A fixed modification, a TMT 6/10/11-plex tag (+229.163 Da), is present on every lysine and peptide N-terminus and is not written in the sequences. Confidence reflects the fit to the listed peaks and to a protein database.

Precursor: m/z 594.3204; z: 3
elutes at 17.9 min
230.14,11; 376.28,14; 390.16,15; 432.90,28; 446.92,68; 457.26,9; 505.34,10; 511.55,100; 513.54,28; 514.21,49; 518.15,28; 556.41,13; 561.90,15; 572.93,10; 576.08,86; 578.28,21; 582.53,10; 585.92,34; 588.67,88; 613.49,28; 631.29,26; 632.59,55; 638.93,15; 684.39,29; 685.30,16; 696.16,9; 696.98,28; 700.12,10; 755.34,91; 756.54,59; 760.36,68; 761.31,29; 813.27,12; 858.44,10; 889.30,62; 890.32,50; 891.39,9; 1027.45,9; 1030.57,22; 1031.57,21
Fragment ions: {"y3": 390.16, "b7^2": 446.92, "b2": 457.26, "b8^2": 511.55, "y8^2": 514.21, "y4": 518.15, "b3": 556.41, "b9^2": 576.08, "prec-H2O^3": 588.67, "y11^2 or b4": 613.49, "y5": 631.29, "b10^2": 632.59, "b5": 684.39, "b5 13C": 685.30, "b11^2": 696.16, "b6": 755.34, "y6": 760.36, "y6 13C": 761.31, "y7": 889.30}
Candidate: NLVGAAHEELQQSR, probability 99%
PTMs: only the fixed ones
Backbone bonds with an ion: 9 of 13
Protein match: Prelamin-A/C (LMNA, P02545)
Position in protein: 283-296
Organism: Homo sapiens
Termini: one end was not made by the enzyme
Stretches of unproven order: N1-L2, G4-A5, Q12-R14

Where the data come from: Species of origin: Homo sapiens. The study introduces iDAPT, a combined transposase/peroxidase method that tags DNA and proteins at accessible chromatin, and uses iDAPT-MS to identify proteins bound to open chromatin. It was applied to human leukemia cell lines, including granulocytic differentiation of acute promyelocytic leukemia cells. Conditions are multiplexed by TMT labelling within each run. Sample details: material: nuclear lysate; extract: streptavidin enrichment of biotin-tagged chromatin proteins. The peptides result from digestion with trypsin. Fragmentation by CID; spectra measured on LTQ Orbitrap. Expect fragment mass errors of up to 0.5 m/z.